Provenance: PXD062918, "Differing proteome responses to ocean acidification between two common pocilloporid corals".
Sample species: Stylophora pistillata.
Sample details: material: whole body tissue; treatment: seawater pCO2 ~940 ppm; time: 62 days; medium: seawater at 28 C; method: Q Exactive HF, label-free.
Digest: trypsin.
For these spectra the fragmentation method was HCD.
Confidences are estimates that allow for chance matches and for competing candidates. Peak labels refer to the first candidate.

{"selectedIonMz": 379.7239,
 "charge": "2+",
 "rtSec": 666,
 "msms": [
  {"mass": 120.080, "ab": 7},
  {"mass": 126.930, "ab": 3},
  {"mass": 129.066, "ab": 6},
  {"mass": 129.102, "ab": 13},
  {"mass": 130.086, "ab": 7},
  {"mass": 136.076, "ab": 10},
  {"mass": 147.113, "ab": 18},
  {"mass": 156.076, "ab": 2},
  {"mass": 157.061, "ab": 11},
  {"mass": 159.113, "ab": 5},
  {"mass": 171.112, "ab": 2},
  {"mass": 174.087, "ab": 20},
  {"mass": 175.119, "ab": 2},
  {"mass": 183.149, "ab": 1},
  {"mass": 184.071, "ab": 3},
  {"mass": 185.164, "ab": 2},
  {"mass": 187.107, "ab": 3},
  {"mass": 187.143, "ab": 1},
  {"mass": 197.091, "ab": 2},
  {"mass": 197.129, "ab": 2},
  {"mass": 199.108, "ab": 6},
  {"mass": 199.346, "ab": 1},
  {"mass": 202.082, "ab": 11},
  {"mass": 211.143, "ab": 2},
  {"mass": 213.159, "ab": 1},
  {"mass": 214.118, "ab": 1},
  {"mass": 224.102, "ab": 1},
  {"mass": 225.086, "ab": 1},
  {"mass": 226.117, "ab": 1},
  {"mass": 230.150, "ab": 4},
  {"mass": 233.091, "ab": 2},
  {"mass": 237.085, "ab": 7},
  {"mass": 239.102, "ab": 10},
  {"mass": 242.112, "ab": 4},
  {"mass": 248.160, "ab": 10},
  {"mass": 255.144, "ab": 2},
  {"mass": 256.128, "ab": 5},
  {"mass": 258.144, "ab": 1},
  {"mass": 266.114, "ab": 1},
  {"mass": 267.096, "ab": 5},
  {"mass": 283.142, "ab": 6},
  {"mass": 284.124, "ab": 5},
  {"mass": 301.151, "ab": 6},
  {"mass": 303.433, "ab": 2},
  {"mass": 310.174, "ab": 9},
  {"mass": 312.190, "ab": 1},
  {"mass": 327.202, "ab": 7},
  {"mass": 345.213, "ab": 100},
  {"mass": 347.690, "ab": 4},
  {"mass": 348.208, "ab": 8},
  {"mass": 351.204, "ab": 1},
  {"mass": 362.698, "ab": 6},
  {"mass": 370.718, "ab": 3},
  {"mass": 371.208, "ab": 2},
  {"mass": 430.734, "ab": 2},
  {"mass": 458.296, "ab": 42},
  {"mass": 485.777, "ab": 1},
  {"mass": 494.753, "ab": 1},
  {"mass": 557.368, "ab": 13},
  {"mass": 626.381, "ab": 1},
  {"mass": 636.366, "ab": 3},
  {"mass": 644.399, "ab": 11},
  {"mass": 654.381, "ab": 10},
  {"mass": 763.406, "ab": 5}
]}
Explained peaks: y1 = 147.113, y2 = 248.160, y3 = 345.213, y4 = 458.296, y5 = 557.368, y6 = 644.399, b2 = 202.082, b3 = 301.151, y1-18 = 129.102, y1-17 = 130.086, y2-18 = 230.150, y3-18 = 327.202, y6-18 = 626.381, b2-18 = 184.071, b3-18 = 283.142, b3-17 = 284.124, a2 = 174.087, precursor-18^2 = 370.718, precursor-17^2 = 371.208, internal SV-28 = 159.113, internal PT-28 = 171.112, internal IP-28 = 183.149, internal VI-28 = 185.164, internal SV = 187.107, internal PT = 199.108, internal IP = 211.143, internal VI = 213.159, internal IPT = 312.190
First choice: NSVIPTK 99%
Elemental formula: C33H59N9O11
Monoisotopic mass: 757.4334 Da
Mass error: -0.2 ppm
Share of listed intensity explained: 68%
Source protein: 78 kDa glucose-regulated protein (HSPA5, A0A2B4RB99)
Protein positions: 447-453
Species: Stylophora pistillata